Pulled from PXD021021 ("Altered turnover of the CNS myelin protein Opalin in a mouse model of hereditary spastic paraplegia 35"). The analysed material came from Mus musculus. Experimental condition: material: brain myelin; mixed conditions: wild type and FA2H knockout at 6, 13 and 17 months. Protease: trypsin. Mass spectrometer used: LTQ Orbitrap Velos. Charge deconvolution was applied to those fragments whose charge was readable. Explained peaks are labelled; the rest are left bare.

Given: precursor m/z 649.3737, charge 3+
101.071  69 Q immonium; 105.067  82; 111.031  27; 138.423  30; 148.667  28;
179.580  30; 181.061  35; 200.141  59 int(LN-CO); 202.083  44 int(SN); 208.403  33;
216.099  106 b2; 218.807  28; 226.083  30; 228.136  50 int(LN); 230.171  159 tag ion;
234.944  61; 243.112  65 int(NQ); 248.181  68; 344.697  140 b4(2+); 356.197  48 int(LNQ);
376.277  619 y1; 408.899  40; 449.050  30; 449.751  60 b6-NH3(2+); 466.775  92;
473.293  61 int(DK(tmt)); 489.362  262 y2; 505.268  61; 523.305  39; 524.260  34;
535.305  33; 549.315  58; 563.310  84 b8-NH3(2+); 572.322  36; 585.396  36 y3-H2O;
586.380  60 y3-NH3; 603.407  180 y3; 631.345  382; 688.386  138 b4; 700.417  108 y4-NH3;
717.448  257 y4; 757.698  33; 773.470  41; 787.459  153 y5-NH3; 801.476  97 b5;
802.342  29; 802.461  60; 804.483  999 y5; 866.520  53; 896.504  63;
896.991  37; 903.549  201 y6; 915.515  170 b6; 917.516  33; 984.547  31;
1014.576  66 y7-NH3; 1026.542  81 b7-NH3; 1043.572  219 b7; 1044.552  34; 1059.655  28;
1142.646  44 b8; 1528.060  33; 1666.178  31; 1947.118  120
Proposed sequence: SQDK(tmt)LNQVSNNIK(tmt) (confidence 99%)
Calculated mass: 1945.0998 Da
Error: -0.3 ppm
Explained intensity: 71%
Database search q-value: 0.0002
Protein: Very-long-chain 3-oxoacyl-CoA reductase (Hsd17b12, O70503)
Organism: Mus musculus
Observed mass: 1945.099 Da